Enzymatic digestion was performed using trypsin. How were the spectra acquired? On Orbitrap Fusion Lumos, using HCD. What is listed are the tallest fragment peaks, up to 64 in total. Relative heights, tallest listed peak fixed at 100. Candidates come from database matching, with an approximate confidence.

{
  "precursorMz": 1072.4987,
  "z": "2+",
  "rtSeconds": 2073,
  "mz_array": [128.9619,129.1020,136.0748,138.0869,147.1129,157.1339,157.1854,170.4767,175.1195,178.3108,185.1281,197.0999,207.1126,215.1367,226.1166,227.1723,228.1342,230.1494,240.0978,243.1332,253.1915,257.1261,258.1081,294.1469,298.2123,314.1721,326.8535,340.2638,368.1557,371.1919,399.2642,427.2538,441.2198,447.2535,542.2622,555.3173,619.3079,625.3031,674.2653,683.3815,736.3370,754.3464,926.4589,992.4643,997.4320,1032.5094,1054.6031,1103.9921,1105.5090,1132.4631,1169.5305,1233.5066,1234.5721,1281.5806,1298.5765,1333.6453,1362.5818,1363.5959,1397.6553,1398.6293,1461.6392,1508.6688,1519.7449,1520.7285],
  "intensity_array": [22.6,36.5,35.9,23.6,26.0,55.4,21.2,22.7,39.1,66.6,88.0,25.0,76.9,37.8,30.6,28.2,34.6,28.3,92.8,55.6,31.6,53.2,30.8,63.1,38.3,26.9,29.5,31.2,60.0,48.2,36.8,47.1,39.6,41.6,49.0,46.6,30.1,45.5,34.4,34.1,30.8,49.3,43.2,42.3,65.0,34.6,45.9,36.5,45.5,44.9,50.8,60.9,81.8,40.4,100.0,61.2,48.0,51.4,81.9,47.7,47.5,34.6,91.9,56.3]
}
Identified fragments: 147.1129 [y1+]; 294.1469 [y2+]; 441.2198 [y3+]; 542.2622 [y4+]; 1132.4631 [y9+]; 1233.5066 [y10+]; 1362.5818 [y11+]; 1461.6392 [y12+]; 185.1281 [b2+]; 298.2123 [b3+]; 427.2538 [b4+]; 555.3173 [b5+]; 683.3815 [b6+]; 129.1020 [y1-H2O+]; 230.1494 [y2-CH4SO+]; 625.3031 [y5-CH4SO+]; 754.3464 [y6-CH4SO+]; 997.4320 [y8-CH4SO+]; 157.1339 [a2+]; 314.1721 [internal ALE]; 371.1919 [internal LEQ]; 1363.5959 [y11+ iso1]
Possible peptides:
1. LALEQQVETANEEM[Oxidation]TFM[Oxidation]K (confidence 99%)
Molecular formula: C90H146N22O34S2
Theoretical neutral mass: 2142.9813 Da
Precursor error: +0.7 ppm
Intensity explained: 35%
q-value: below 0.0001
Observed mass: 2142.983 Da
Residues the ladder does not order: L1-A2, A10-M14